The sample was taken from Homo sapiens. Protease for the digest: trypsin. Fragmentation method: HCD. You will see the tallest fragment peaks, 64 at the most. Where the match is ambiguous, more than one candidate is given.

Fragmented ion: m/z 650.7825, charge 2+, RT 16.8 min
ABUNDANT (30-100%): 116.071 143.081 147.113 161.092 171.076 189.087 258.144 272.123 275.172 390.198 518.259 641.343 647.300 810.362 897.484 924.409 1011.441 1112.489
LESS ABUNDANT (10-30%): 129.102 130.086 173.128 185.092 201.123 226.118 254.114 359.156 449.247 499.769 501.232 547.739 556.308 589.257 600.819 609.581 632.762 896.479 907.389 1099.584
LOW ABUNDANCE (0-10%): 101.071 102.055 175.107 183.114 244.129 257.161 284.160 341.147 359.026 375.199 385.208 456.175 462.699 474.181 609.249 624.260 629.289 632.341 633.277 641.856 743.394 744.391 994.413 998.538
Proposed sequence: STTSNYEQDQK
How sure: near certain
Modifications: none | Formula: C52H81N15O24 | Theoretical neutral mass: 1299.5579 Da | From protein: Fibronectin (FN1, P02751) | Organism: Homo sapiens | Cleavage: one end was not made by the enzyme
Peak labels: 1011.441 [y8]; 189.087 [b2]; 161.092 [a2]; 924.409 [y7]; 1112.489 [y9]; 810.362 [y6]; 647.300 [y5]; 272.123 [b3-H2O]; 171.076 [b2-H2O]; 390.198 [y3]; 518.259 [y4]; 147.113 [y1]; 258.144 [y2-NH3]; 275.172 [y2]; 129.102 [y1-H2O]; 130.086 [y1-NH3]; 359.156 [b4-H2O]; 547.739 [y9-H2O^2+]; 907.389 [y7-NH3]; 501.232 [y4-NH3]; 102.055 [E immonium]; 257.161 [y2-H2O]; 994.413 [y8-NH3]; 101.071 [Q immonium]; 474.181 [b5-NH3]; 629.289 [y5-H2O]; 462.699 [y7^2+]